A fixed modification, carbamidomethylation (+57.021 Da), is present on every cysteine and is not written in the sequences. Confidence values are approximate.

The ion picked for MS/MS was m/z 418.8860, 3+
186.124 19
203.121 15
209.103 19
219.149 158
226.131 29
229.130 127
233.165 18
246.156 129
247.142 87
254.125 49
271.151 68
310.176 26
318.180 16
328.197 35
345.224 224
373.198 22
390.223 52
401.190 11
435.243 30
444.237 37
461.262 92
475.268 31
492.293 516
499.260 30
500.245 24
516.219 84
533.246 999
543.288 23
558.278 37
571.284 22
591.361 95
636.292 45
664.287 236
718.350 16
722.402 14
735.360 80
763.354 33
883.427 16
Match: RNFDMVFVAR
Est. probability: 99%
Competing matches: none
PTMs: none | Monoisotopic mass: 1253.6339 Da | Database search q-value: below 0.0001 | Neutral mass: 1253.636 Da | Residues whose order the peaks leave open: R1-N2, F3-D4, A9-R10
Matched peaks: 246.16 y2; 345.22 y3; 492.29 y4; 591.36 y5; 722.40 y6; 271.15 b2; 533.25 b4; 664.29 b5; 763.35 b6; 229.13 y2-17; 328.20 y3-17; 475.27 y4-17; 254.13 b2-17; 401.19 b3-17; 516.22 b4-17; 390.22 a3; 636.29 a5; 735.36 a6; 219.15 int VF-28; 247.14 int VF; 318.18 int FVA

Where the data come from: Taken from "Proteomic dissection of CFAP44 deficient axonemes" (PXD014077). Species of origin: Leishmania mexicana MHOM/GT/2001/U1103. The study asks how loss of the axonemal protein CFAP44 changes the protein composition of the Leishmania mexicana flagellar axoneme. Flagellar skeletons were purified from CFAP44 knockout promastigotes and the parental Cas9 T7 line and compared by label-free quantitative proteomics. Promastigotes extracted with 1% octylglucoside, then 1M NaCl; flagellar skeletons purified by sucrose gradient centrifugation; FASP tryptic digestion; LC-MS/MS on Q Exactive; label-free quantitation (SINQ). Conditions of this sample: strain: MHOM/GT/2001/U1103 Cas9 T7; material: flagellar skeletons (axonemes) of promastigotes; genotype: parental (Cas9 T7); extract: detergent- and salt-insoluble flagellar skeleton fraction. Enzyme: trypsin. Fragmentation by HCD; spectra measured on Q Exactive.